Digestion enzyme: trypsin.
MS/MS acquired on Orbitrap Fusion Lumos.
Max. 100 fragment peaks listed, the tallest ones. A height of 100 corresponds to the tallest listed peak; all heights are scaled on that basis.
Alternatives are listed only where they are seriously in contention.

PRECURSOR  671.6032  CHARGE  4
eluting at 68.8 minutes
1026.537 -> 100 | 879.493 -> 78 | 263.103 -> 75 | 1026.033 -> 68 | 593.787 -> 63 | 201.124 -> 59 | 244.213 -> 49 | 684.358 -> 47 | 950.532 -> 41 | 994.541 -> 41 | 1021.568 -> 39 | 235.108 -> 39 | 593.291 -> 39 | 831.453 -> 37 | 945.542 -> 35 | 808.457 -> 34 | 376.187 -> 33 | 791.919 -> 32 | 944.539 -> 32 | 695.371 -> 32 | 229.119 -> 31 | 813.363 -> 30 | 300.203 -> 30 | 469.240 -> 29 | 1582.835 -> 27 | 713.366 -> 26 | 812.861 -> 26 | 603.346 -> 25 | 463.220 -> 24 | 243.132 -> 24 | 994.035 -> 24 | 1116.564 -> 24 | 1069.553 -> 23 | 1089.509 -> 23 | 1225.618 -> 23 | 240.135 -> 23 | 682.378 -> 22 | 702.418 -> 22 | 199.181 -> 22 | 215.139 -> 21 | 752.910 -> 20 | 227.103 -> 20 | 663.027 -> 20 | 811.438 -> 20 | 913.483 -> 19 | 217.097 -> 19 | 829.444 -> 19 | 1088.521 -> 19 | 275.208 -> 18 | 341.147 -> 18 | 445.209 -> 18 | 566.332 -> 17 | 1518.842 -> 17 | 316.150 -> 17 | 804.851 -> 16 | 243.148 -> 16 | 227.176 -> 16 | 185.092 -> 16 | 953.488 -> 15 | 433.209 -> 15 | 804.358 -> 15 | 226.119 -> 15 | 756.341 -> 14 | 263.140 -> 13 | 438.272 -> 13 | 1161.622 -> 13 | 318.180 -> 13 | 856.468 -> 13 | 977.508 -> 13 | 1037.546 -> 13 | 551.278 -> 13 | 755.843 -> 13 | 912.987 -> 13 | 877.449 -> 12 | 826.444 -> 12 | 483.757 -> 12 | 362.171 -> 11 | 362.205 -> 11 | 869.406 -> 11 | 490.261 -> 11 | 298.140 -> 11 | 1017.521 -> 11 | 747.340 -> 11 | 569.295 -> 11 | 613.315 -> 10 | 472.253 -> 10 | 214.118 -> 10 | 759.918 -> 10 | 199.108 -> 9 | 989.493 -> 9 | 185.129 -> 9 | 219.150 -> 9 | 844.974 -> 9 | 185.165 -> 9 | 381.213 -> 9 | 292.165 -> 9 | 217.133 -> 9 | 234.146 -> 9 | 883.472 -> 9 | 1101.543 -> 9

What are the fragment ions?
| m/z | ion |
|---|---|
| 214.12 | internal AAA |
| 275.21 | y2+ |
| 298.14 | internal DLS-H2O |
| 316.15 | internal DLS |
| 318.18 | b3+ |
| 341.15 | internal PEN |
| 362.17 | internal VFD |
| 376.19 | internal FDL |
| 433.21 | b4+ |
| 438.27 | y3+ |
| 463.22 | internal FDLS |
| 469.24 | internal PENK |
| 551.28 | b10++ |
| 566.33 | y4+ |
| 613.32 | y11++ |
| 684.36 | y18+++ |
| 695.37 | y5+ |
| 713.37 | y19+++ |
| 759.92 | y14-CH4SO++ |
| 791.92 | y14++ |
| 808.46 | y6+ |
| 879.49 | y7+ |
| 912.99 | y16++ |
| 913.48 | y16++ isotope |
| 950.53 | y8+ |
| 977.51 | y17++ |
| 994.04 | y18-CH4SO++ |
| 994.54 | y18-CH4SO++ isotope |
| 1017.52 | y18-NH3++ |
| 1021.57 | y9+ |
| 1026.03 | y18++ |
| 1026.54 | y18++ isotope |
| 1037.55 | y19-CH4SO++ |
| 1069.55 | y19++ |
| 1101.54 | b10+ |
| 1161.62 | y11-CH4SO+ |
| 1225.62 | y11+ |
| 1582.84 | y14+ |

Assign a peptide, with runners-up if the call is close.
AVFDLSPENKPFLGM[Oxidation]AAAIEQYKK (0.99)

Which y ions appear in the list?
y2, y3, y4, y5, y6, y7, y8, y9, y11, y14, y16, y17, y18 and y19.

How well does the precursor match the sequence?
+4.1 ppm, based on a calculated m/z of 671.6005.